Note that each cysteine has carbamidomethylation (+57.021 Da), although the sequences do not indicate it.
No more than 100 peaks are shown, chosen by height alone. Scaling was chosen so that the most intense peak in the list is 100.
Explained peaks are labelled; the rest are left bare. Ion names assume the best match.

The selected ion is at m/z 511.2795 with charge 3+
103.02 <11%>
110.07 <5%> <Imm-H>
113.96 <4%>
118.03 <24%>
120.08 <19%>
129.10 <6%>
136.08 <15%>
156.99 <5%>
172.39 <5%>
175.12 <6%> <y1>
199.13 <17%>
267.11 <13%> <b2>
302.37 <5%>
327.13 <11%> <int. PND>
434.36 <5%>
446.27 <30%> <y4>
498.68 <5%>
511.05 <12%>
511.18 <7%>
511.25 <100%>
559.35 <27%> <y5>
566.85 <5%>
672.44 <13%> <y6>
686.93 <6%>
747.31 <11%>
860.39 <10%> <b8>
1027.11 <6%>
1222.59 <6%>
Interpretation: EHPNDPGLLLTLGR
How sure: highly likely
Modified residues: none; Chemical formula: C67H110N20O21; Calculated mass: 1530.8154 Da; Error: +0.8 ppm; Order taken from the database: E1-H2, P3-L8, T11-G13

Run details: Protease: trypsin. Instrument | Orbitrap Fusion. Fragment peaks have been charge-reduced to 1+ wherever their charge could be determined.